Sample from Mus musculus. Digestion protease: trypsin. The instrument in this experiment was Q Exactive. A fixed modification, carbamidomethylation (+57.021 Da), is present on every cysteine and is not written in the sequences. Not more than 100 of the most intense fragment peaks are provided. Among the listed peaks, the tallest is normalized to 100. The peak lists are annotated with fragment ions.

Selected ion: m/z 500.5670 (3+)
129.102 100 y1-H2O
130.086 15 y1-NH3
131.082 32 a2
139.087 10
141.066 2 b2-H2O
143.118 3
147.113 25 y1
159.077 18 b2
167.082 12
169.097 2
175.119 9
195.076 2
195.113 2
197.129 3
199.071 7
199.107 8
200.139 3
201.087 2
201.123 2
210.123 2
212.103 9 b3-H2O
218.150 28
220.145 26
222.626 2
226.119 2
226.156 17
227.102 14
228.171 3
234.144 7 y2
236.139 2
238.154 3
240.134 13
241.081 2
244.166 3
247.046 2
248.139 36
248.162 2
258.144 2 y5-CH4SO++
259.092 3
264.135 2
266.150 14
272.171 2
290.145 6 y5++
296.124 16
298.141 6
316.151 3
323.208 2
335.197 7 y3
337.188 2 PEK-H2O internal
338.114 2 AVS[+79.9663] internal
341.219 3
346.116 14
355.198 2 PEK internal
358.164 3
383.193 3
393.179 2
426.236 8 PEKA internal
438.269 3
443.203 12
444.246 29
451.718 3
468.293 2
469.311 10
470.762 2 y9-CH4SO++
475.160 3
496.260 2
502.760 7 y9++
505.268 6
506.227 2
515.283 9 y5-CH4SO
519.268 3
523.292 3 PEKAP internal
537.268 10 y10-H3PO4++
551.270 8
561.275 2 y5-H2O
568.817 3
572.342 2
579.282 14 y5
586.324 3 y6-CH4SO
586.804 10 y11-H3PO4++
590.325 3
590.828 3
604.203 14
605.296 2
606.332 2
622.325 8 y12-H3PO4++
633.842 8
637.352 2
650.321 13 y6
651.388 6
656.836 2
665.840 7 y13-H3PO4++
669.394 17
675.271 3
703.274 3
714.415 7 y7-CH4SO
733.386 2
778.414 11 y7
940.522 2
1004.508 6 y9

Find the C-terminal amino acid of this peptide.
Lysine, i.e. K.

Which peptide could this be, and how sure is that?
  ASAVS[+79.9663]PEKAPM[+15.9949]TSK (confidence 99%)

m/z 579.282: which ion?
The ion y5 accounts for m/z 579.282: the last 5 residues (PMTSK), charge 1+.

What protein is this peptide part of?
Treacle protein (Tcof1, O08784), residues 1212 to 1225.

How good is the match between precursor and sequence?
A theoretical m/z of 500.5652 puts the error at +3.5 ppm.

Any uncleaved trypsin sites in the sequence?
Uncut after K8; total 1.